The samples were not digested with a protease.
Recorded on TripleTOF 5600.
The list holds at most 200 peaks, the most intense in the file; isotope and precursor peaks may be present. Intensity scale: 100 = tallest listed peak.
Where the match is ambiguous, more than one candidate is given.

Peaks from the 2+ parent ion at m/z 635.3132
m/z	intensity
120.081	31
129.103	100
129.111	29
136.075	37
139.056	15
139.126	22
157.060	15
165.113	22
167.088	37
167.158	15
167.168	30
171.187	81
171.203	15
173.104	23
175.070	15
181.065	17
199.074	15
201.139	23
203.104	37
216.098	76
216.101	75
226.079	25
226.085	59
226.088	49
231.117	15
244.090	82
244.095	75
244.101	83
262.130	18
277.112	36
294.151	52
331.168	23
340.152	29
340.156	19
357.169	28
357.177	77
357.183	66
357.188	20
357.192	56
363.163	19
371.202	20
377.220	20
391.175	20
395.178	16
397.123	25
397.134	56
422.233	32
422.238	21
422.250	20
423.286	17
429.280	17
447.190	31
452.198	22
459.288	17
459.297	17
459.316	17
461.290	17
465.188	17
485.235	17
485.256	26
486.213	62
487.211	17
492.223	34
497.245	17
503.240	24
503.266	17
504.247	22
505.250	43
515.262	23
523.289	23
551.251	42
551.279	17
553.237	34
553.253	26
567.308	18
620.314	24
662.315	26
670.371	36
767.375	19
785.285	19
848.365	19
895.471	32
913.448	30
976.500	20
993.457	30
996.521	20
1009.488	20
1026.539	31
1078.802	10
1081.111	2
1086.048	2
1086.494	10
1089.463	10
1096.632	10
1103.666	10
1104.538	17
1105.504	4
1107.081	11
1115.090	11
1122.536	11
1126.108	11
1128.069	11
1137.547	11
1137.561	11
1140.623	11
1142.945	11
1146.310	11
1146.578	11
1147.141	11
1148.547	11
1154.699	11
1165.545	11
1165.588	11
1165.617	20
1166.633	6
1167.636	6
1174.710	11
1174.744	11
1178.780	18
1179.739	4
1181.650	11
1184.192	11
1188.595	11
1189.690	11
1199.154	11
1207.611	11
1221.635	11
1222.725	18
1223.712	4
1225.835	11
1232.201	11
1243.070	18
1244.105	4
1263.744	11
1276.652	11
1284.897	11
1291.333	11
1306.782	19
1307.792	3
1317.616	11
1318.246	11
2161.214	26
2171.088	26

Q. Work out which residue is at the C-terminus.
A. F (phenylalanine).

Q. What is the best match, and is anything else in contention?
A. NELENFTKQF (confidence 99%)

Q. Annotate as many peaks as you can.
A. immonium F at 120.081 | a_2 at 216.098 | b_2-18 at 226.085 | b_2 at 244.095 | y_2 at 294.151 | b_3-17 at 340.152 | b_3 at 357.177 | int. FTK at 377.220 | y_3 at 422.238 | b_4 at 486.213 | int. LENF at 504.247 | y_8-17^2 at 505.250 | y_4 at 523.289 | y_5 at 670.371 | y_6-17 at 767.375 | b_7 at 848.365 | y_7 at 913.448 | y_8-17 at 1009.488 | y_8 at 1026.539 | b_9 at 1104.538 | y_9-18 at 1137.561

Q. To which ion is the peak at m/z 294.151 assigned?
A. The ion y_2 accounts for m/z 294.151: the last 2 residues (QF), charge 1+.

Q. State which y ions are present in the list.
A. y2, y3, y4, y5, y7 and y8.

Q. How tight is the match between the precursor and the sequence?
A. The computed m/z is 635.3091; the error is therefore +6.4 ppm.